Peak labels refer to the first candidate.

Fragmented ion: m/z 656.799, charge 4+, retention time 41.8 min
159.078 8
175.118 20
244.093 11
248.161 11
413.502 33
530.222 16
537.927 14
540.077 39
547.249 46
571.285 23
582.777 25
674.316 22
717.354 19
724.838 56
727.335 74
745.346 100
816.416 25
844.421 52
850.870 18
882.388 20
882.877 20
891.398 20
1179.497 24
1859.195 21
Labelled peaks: 175.118 is y1 +R; 547.249 is y4 +QED; 1179.497 is y9; 571.285 is b5; 745.346 is b7 +SS; 844.421 is b8 +V; 530.222 is y4-NH3; 882.388 is y14-NH3 2+; 727.335 is b7-H2O; 717.354 is a7; 244.093 is int EN
Best hit: VREGESSVENETKLEDQM[Oxidation]QEDR, 0.90
Theoretical neutral mass: 2623.1668 Da | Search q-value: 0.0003 | From protein: Caveolae-associated protein 2 (Cavin2, Q63918) | Location: 302-323 | Protein's organism: Mus musculus

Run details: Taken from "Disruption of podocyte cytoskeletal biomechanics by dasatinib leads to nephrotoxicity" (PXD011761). Sample organism: Mus musculus. Lysates were immunoprecipitated with anti-phosphotyrosine beads, run on SDS-PAGE and digested in-gel with trypsin. Peptides were separated on a nanoLC C18 column (205 min gradient) and analysed on a Q Exactive in positive mode with data-dependent MS/MS. Sample details: strain: conditionally immortalized mouse podocyte line; material: differentiated podocytes (cultured cells); treatment: dasatinib; dose: 2 µM; time: 1 h treatment; extract: phosphotyrosine immunoprecipitation, in-gel trypsin digest. The sample was digested using trypsin. Instrument for these spectra: Q Exactive.